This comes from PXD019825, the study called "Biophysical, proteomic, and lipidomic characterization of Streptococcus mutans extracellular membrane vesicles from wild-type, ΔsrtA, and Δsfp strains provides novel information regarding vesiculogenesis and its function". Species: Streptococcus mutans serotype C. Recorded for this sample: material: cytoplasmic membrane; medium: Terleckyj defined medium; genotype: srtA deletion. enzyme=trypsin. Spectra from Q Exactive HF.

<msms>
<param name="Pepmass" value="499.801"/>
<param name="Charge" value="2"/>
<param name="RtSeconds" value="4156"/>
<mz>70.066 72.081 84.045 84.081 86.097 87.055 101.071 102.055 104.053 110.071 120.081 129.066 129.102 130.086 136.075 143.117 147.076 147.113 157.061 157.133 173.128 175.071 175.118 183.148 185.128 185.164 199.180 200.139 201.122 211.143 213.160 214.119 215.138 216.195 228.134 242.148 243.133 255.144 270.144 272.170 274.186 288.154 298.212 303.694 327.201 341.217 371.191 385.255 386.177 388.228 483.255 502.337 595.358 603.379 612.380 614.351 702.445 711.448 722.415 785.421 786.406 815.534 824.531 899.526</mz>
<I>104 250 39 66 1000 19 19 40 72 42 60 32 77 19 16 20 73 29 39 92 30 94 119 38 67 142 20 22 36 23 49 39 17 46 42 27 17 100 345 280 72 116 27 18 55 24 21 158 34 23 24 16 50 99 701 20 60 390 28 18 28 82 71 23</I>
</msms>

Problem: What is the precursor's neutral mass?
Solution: The m/z less the proton mass (1.00728), all multiplied by 2, is 997.587 Da.

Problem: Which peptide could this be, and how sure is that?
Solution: SSLVNLIPR (confidence 99%)

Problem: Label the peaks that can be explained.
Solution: immonium P (70.066), immonium V (72.081), immonium L/I (86.097), immonium N (87.055), a2 (147.076), b2-H2O (157.061), internal SL-CO (173.128), b2 (175.071), y1 (175.118), internal IP-CO (183.148), internal LV-CO (185.164), internal NL-CO (200.139), internal SL (201.122), internal IP (211.143), internal LV (213.160), internal VN (214.119), internal NL (228.134), y2-NH3 (255.144), b3-H2O (270.144), y2 (272.170), b3 (288.154), internal LVN (327.201), internal NLI (341.217), y3 (385.255), b5-H2O (483.255), y5-NH3 (595.358), y5 (612.380), b6 (614.351), y6 (711.448), y7 (824.531)

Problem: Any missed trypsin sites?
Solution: Count: 0.

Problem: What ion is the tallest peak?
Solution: m/z 86.097: immonium L/I, the immonium ion of leucine or isoleucine.

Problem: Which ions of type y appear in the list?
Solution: y1, y2, y3, y5, y6 and y7.

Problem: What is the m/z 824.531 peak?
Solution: Peak at m/z 824.531, assigned y7: the last 7 residues (LVNLIPR), charge 1+.